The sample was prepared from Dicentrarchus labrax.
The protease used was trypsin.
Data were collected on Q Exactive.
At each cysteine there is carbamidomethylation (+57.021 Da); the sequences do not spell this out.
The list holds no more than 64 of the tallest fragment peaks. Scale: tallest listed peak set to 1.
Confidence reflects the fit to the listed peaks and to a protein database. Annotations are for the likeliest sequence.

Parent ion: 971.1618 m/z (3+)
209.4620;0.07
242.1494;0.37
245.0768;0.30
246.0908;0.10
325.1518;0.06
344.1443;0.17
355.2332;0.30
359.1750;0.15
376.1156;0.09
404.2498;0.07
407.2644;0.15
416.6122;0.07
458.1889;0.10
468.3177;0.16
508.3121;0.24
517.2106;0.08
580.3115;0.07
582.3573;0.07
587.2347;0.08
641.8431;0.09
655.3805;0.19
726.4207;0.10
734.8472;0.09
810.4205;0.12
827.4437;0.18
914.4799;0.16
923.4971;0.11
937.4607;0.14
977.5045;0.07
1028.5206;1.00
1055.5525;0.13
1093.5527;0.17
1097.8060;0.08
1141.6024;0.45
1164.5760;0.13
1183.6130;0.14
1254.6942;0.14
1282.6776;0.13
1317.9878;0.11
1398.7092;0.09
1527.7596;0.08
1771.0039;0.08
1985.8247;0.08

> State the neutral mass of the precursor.
It is 2910.464 Da, since (m/z − 1.00728) × 3 gives that value.

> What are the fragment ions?
242.1494 = b2, 245.0768 = int(DE), 246.0908 = int(NM), 344.1443 = int(VDE), 355.2332 = b3, 359.1750 = int(NML), 376.1156 = int(DEM), 407.2644 = y3, 458.1889 = int(DQVD), 468.3177 = b4, 508.3121 = y4, 582.3573 = b5, 655.3805 = y5, 726.4207 = y6, 810.4205 = b7-NH3, 827.4437 = b7, 914.4799 = y8, 923.4971 = b8-NH3, 1028.5206 = y10, 1055.5525 = b9, 1141.6024 = y11, 1183.6130 = b10, 1254.6942 = y12, 1282.6776 = b11

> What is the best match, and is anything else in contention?
1. IQLINNMLDQVDEMIIGGGMAFTFLK	99%

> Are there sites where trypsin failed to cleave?
Zero.